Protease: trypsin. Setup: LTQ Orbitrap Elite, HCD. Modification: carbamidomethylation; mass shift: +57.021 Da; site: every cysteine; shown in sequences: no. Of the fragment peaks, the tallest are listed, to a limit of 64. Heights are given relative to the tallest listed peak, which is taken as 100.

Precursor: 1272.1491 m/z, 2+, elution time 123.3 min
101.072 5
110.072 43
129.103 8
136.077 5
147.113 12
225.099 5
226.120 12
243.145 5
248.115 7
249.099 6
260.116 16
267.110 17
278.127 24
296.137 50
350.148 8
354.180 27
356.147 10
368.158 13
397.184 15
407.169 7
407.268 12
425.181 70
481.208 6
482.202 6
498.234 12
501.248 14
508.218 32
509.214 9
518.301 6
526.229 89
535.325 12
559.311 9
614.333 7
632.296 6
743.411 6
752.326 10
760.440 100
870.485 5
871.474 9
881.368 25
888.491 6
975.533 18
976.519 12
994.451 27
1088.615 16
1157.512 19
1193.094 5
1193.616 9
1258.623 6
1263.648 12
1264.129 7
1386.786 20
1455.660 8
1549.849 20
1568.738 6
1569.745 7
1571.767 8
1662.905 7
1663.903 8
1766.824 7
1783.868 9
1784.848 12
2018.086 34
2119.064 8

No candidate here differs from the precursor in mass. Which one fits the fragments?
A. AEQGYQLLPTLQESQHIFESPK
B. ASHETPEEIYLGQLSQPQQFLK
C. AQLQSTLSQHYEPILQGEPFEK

B
Matches (b and y ions) = 1 for A, 22 for B and 1 for C.

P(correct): 99%
Matched peaks:
| m/z | ion |
|---|---|
| 101.072 | imm Q |
| 110.072 | imm H |
| 129.103 | y1-H2O |
| 136.077 | imm Y |
| 147.113 | y1 |
| 225.099 | internal-SH |
| 226.120 | internal-QP |
| 249.099 | internal-HE-H2O |
| 267.110 | internal-HE |
| 278.127 | b3-H2O |
| 296.137 | b3 |
| 350.148 | internal-HET-H2O |
| 354.180 | internal-QPQ |
| 356.147 | internal-PEE |
| 368.158 | internal-HET |
| 397.184 | a4 |
| 407.169 | b4-H2O |
| 407.268 | y3 |
| 425.181 | b4 |
| 498.234 | a5 |
| 501.248 | internal-PQQF |
| 508.218 | b5-H2O |
| 518.301 | y4-NH3 |
| 526.229 | b5 |
| 535.325 | y4 |
| 614.333 | internal-PQQFL |
| 632.296 | internal-PEEIY |
| 743.411 | y6-NH3 |
| 752.326 | b7 |
| 760.440 | y6 |
| 871.474 | y7-NH3 |
| 881.368 | b8 |
| 888.491 | y7 |
| 975.533 | y8 |
| 994.451 | b9 |
| 1088.615 | y9 |
| 1157.512 | b10 |
| 1193.094 | y20++ |
| 1263.648 | prec-NH3++ |
| 1386.786 | y12 |
| 1455.660 | b13 |
| 1549.849 | y13 |
| 1568.738 | b14 |
| 1569.745 | b14 M+1 |
| 1662.905 | y14 |
| 1663.903 | y14 M+1 |
| 1766.824 | b16-NH3 |
| 1783.868 | b16 |
| 2018.086 | y17 |